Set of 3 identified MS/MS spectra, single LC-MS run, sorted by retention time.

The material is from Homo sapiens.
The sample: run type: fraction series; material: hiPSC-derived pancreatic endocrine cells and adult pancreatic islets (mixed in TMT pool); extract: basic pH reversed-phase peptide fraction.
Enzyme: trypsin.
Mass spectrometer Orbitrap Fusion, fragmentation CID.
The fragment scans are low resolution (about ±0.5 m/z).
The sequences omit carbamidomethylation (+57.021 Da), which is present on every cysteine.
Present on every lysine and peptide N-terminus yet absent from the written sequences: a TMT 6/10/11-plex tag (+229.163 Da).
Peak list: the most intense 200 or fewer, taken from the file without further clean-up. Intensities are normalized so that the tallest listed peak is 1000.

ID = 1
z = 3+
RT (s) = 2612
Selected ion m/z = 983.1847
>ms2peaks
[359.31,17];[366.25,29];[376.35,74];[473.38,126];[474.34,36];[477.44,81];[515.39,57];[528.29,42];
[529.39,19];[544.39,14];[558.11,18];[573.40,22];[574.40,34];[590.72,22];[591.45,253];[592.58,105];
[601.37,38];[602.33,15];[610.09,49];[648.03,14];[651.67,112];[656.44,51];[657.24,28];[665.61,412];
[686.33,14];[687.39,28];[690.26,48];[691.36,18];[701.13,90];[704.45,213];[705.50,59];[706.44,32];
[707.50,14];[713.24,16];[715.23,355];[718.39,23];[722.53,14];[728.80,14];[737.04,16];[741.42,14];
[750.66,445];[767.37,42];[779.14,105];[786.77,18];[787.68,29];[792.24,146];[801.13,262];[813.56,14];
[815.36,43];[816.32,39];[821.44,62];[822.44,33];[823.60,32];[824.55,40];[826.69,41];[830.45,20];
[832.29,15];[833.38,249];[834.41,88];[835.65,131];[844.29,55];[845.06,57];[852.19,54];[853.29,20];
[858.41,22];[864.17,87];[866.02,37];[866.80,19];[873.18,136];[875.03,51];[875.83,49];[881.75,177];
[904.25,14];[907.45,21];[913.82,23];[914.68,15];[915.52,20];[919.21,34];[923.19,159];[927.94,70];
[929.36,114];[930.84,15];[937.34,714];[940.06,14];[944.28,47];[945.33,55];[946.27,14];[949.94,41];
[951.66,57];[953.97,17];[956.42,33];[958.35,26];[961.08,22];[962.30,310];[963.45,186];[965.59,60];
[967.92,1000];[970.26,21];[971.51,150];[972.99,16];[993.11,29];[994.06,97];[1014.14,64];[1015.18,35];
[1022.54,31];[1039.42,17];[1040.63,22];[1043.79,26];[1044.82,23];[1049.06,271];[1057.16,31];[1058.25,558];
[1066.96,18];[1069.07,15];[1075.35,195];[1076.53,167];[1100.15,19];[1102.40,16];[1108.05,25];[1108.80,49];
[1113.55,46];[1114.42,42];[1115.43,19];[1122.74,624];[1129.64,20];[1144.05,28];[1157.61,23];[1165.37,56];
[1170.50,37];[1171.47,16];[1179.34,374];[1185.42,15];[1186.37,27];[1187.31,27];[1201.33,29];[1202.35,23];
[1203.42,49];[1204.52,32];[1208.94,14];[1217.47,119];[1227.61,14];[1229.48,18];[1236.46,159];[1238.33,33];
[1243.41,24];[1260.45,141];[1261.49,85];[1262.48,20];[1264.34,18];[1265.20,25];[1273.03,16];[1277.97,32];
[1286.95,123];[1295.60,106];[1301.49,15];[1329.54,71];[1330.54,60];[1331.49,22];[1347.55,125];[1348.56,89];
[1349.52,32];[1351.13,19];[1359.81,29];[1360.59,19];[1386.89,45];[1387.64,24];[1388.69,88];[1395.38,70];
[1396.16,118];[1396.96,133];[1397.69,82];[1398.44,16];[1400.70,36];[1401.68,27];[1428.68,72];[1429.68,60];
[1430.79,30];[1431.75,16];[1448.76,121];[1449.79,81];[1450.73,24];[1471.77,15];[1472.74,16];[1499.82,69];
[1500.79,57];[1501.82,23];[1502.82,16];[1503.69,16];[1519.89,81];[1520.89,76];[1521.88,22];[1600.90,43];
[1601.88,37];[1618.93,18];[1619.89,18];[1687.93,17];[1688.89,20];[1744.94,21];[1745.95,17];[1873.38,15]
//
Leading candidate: ERPPSSSSGSQVATSGQLEEINTK
Est. probability: 0.99
Next best: none
Matched intensity: 52%
Source protein: One cut domain family member 2 (ONECUT2, O95948)
Protein positions: 313-336
Neutral mass: 2946.532 Da
Peak identities: 591.45 y3, 592.58 y3 isotope, 665.61 b11(2+), 704.45 y4, 705.50 y4 isotope, 715.23 b12(2+), 750.66 b13(2+), 779.14 b5-NH3, 792.24 b14-NH3(2+) or b14-H2O(2+), 801.13 b14(2+) or y13-H2O(2+), 815.36 y5-H2O, 833.38 y5, 834.41 y5 isotope, 844.29 b15(2+), 873.18 b16(2+), 937.34 b17(2+), 962.30 y6, 963.45 y6 isotope, 970.26 b7, 1049.06 b19-H2O(2+), 1058.25 b19(2+), 1075.35 y7, 1122.74 b20(2+), 1179.34 b21(2+), 1201.33 b10, 1202.35 b10 isotope, 1203.42 y8, 1204.52 y8 isotope, 1217.47 y22(2+), 1236.46 b22(2+), 1260.45 y9, 1261.49 y9 isotope, 1286.95 b23(2+), 1295.60 y23(2+), 1347.55 y10, 1348.56 y10 isotope, 1428.68 b12, 1429.68 b12 isotope, 1448.76 y11, 1449.79 y11 isotope, 1519.89 y12, 1520.89 y12 isotope

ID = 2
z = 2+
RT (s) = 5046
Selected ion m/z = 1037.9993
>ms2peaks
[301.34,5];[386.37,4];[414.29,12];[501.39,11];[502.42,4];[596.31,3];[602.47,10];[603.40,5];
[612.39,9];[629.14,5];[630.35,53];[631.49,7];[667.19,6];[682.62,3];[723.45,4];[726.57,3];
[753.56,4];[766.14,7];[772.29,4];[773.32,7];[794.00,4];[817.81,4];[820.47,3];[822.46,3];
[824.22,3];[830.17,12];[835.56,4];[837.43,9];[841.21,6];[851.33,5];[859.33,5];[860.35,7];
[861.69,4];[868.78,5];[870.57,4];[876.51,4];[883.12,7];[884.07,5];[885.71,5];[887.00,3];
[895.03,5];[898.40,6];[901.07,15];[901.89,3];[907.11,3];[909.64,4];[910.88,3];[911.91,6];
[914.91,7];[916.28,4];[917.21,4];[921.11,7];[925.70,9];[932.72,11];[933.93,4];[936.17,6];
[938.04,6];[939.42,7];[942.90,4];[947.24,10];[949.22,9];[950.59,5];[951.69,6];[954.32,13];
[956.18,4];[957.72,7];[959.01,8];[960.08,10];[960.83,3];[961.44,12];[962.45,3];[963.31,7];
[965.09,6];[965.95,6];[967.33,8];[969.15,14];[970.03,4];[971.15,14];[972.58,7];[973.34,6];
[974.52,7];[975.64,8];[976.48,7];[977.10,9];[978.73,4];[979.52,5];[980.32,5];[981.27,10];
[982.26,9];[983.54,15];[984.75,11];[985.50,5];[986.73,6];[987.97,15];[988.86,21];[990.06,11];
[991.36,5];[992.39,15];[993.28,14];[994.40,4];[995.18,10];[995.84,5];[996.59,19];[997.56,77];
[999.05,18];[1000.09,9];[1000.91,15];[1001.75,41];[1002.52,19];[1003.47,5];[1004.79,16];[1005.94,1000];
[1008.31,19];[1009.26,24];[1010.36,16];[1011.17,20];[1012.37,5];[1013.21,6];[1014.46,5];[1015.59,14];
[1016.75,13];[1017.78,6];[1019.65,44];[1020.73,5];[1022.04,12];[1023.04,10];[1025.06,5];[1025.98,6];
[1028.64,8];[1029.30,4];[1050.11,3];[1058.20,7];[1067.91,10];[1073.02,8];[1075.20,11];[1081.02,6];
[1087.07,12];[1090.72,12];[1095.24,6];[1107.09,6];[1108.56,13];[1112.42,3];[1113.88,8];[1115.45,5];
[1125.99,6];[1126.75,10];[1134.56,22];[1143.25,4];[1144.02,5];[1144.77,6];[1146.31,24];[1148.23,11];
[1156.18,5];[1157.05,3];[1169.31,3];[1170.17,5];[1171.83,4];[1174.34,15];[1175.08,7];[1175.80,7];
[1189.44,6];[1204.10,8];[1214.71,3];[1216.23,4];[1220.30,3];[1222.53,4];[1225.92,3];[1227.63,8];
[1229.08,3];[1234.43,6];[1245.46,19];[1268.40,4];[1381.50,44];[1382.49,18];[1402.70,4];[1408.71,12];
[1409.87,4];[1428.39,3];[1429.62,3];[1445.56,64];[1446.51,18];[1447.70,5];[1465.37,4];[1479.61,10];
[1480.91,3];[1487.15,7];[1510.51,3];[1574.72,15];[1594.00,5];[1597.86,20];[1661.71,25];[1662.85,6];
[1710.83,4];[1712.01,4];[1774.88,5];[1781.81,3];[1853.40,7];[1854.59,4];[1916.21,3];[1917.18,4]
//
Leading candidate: AISEPNFSVAYANM[Oxidation]CR
Est. probability: 0.90
Next best: none
Matched intensity: 6%
Source protein: Eukaryotic translation initiation factor 4 gamma 1 (EIF4G1, Q04637)
Protein positions: 805-820
Neutral mass: 2073.984 Da
Peak identities: 630.35 b4, 631.49 b4 isotope, 1445.56 y12, 1446.51 y12 isotope, 1661.71 y14, 1662.85 y14 isotope

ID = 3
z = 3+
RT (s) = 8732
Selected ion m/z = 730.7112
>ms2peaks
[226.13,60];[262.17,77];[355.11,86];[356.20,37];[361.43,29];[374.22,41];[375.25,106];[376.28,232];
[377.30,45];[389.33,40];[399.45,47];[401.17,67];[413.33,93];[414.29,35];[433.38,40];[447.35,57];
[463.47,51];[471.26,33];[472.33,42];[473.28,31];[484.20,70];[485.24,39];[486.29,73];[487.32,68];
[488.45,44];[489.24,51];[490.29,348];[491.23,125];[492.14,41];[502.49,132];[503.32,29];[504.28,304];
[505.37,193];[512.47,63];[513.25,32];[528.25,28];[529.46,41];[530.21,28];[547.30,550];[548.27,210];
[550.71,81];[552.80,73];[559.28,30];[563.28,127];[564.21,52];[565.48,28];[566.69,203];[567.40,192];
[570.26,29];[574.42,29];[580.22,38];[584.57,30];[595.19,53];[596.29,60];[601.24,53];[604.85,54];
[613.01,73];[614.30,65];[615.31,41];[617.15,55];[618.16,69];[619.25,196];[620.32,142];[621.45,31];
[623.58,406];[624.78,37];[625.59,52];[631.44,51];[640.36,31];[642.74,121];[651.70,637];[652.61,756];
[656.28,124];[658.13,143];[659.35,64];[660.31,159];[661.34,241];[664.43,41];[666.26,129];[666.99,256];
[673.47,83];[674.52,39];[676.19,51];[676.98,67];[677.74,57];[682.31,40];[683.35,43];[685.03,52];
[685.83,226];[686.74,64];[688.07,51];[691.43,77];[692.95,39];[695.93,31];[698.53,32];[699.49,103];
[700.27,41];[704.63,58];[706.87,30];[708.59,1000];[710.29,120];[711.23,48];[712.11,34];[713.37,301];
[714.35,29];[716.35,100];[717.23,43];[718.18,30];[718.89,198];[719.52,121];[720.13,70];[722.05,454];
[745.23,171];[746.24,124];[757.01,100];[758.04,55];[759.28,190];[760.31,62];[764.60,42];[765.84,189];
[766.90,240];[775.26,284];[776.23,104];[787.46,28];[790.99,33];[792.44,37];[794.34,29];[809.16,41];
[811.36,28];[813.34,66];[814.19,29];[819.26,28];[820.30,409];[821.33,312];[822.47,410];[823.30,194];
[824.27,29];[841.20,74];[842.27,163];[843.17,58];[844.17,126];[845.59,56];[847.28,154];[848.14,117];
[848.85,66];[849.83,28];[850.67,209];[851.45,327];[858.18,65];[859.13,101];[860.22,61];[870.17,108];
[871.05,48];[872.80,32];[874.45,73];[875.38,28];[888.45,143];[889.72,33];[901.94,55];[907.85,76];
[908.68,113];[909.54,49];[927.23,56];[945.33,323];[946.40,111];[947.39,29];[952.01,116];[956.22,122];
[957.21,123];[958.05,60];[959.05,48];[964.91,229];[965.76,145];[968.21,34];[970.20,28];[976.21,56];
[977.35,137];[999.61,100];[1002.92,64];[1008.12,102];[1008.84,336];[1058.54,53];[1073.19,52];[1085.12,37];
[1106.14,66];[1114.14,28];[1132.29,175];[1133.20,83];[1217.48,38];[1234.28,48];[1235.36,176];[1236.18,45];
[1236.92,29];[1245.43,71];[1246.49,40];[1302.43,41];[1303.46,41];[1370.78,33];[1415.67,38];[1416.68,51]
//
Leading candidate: ADFPVDEELGLDLGDLSR
Est. probability: 0.90
Next best: none
Matched intensity: 33%
Source protein: Protein disulfide-isomerase A2 (PDIA2, Q13087)
Protein positions: 232-249
Neutral mass: 2189.112 Da
Peak identities: 262.17 y2, 375.25 y3, 490.29 y4, 491.23 y4 isotope, 547.30 y5, 548.27 y5 isotope, 563.28 b3, 564.21 b3 isotope, 623.58 b9(2+), 651.70 b10(2+), 660.31 y6 or b4, 699.49 b11-H2O(2+), 708.59 b11(2+), 716.35 y13(2+), 757.01 b12-H2O(2+) or y14-H2O(2+), 759.28 b5, 760.31 b5 isotope, 765.84 y14(2+) or b12(2+), 775.26 y7, 776.23 y7 isotope, 822.47 b13(2+), 874.45 b6, 875.38 b6 isotope, 888.45 y8, 908.68 b15(2+), 945.33 y9 or y17(2+), 964.91 b16(2+), 999.61 b17-H2O(2+), 1008.84 b17(2+), 1058.54 y10, 1132.29 b8, 1133.20 b8 isotope, 1415.67 b11